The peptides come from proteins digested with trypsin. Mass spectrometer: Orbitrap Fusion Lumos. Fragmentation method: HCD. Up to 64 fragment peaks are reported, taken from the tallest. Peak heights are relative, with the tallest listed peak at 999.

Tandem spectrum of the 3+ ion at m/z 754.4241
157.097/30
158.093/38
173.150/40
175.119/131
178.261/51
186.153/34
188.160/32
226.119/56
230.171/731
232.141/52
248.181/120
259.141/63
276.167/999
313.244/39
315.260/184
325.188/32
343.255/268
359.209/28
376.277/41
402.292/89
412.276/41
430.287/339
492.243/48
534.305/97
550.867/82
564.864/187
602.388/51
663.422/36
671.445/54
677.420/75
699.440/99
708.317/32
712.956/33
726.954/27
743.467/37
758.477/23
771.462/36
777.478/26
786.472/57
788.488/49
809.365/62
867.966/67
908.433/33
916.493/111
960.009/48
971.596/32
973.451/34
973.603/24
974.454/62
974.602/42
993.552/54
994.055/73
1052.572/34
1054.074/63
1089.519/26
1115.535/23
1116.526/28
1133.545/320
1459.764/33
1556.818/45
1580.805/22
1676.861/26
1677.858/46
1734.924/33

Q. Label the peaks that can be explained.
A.
175.119 y1 +R
276.167 y2 +T
492.243 y4 +TD
708.317 y6 +SE
809.365 y7 +T
908.433 y8 +V
1133.545 y10 +PQ
1734.924 y13 +PFK(tmt)
867.966 y13 2+
916.493 y14 2+ +P
960.009 y15 2+ +S
343.255 b1 +(tmt)-L
430.287 b2 +S
771.462 b5 +PPF
564.864 b6 2+ +K(tmt)
677.420 b8 2+ +PQ
726.954 b9 2+ +V
777.478 b10 2+ +T
993.552 b14 2+
158.093 y1-NH3
259.141 y2-NH3
1115.535 y10-H2O
1116.526 y10-NH3
412.276 b2-H2O
315.260 a1
402.292 a2
743.467 a5
226.119 internal-PQ
325.188 internal-PQV
602.388 internal-PFK(tmt)
699.440 internal-PPFK(tmt)
230.171 cleaved tag
994.055 b14 2+ isotope

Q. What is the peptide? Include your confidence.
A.
#1 (tmt)-LSPPFK(tmt)PQVTSETDTR - almost certain, 99%

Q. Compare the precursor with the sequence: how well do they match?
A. The error is +1.6 ppm relative to the theoretical m/z of 754.4229.

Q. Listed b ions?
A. b1, b2, b5, b6, b8, b9, b10 and b14.